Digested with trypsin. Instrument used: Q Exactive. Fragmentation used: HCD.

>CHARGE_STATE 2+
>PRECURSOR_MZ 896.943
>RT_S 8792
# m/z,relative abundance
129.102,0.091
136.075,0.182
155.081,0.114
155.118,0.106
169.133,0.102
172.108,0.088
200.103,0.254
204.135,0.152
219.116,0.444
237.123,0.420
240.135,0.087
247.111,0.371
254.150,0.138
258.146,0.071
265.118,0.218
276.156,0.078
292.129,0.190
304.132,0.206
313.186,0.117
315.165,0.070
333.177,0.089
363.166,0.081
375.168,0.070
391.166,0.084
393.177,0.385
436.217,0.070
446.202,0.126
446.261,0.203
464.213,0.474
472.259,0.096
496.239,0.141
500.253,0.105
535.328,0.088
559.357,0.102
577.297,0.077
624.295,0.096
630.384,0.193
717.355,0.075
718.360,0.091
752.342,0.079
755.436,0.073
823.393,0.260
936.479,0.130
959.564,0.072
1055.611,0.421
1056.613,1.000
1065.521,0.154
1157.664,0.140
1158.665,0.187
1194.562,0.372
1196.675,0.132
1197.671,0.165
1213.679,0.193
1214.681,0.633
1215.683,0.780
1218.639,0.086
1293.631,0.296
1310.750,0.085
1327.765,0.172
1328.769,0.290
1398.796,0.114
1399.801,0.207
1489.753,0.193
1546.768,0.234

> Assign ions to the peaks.
129.102 y1-H2O+ | 136.075 imm. Y | 204.135 y2+ | 219.116 a2+ | 247.111 b2+ | 254.150 b3-CH4SO+ | 315.165 y3-H2O+ | 333.177 y3+ | 496.239 y4+ | 624.295 y5+ | 823.393 y7+ | 936.479 y8+ | 1065.521 y9+ | 1546.768 y14+

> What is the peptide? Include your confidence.
M(+15.99)VAPVVDEIAQQYEGK
Estimated confidence: confident, 99%
Not ruled out: none

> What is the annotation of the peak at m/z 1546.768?
At m/z 1546.768 the ion is y14+, which denotes the last 14 residues (APVVDEIAQQYEGK), charge 1+.

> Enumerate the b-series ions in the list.
b2.